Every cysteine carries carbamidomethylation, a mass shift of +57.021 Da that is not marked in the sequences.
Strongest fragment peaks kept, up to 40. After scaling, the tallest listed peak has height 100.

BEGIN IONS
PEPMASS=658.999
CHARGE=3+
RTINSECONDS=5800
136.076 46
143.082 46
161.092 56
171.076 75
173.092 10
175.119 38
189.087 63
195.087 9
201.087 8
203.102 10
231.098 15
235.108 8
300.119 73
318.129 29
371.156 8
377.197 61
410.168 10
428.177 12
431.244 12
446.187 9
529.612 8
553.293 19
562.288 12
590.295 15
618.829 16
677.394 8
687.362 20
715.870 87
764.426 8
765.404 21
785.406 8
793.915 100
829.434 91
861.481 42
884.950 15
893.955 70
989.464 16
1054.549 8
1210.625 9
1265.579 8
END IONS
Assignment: STEAGVGHLLTNRFDMAR
Confidence: 0.99
Theoretical neutral mass: 1973.9741 Da; Backbone bonds with an ion: 10 of 17; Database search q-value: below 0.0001; Observed mass: 1973.975 Da; Order taken from the database: S1-T2, L10-D15, M16-A17
Peak annotations: 793.915: y14²⁺ | 829.434: y15²⁺ | 715.870: y12²⁺ | 171.076: b2-H2O | 300.119: b3-H2O | 893.955: y16²⁺ | 189.087: b2 | 377.197: y3 | 161.092: a2 | 175.119: y1 | 318.129: b3 | 765.404: y13²⁺ | 687.362: y11²⁺ | 553.293: y15³⁺ | 618.829: y10²⁺ | 231.098: internal TE | 884.950: y16-H2O²⁺ | 428.177: b5-H2O | 562.288: y9²⁺ | 203.102: internal TE-CO | 173.092: internal EA-CO | 195.087: internal GH | 446.187: b5 | 785.406: y14-NH3²⁺ | 201.087: internal EA | 371.156: b4-H2O

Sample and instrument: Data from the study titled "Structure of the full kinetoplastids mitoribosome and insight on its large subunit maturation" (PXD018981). The study's record names Leishmania tarentolae and Trypanosoma cruzi cruzi. Proteolysis: trypsin. Tandem mass spectra were obtained on Q Exactive by means of HCD fragmentation.